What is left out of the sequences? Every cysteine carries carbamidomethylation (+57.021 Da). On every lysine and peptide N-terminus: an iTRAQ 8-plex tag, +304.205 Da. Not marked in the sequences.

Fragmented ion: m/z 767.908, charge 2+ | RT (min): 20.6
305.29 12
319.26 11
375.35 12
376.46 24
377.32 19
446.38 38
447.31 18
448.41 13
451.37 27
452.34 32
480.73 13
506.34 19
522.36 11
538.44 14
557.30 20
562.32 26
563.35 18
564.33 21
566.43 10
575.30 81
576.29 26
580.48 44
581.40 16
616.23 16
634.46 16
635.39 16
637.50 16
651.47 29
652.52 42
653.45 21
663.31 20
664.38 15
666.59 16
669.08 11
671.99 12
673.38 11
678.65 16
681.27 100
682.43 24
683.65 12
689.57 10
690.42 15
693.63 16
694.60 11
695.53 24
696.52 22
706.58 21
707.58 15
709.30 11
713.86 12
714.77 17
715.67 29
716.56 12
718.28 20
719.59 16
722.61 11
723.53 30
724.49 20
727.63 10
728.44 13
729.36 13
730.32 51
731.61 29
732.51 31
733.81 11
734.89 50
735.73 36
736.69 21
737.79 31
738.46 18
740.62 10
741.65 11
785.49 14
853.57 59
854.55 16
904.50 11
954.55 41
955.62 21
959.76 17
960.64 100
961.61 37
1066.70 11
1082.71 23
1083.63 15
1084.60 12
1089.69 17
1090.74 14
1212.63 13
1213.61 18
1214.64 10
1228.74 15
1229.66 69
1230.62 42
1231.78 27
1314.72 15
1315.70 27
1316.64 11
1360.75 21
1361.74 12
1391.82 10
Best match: AAERIDEAAER (confidence 99%)
Modified residues: only the fixed ones | Calculated mass: 1533.8054 Da | Share of listed intensity explained: 23% | Precursor neutral mass: 1533.801 Da | Order taken from the database: A2-R4, A9-E10
Identified fragments: 375.35: y3, 376.46: b1, 446.38: y4, 557.30: y5-H2O, 575.30: y5, 576.29: y5 13C, 580.48: y10++, 673.38: y6-NH3, 690.42: y6, 732.51: b4, 785.49: y7-H2O, 960.64: b6, 961.61: b6 13C, 1089.69: b7, 1090.74: b7 13C, 1360.75: b10, 1361.74: b10 13C

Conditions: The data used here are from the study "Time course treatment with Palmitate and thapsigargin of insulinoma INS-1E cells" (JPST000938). Sample source (organism): Rattus rattus. The peptides come from proteins digested with trypsin. The instrument in this experiment was LTQ Orbitrap Velos; ions were fragmented by CID. Fragment masses are of low resolution, good to about 0.5 m/z.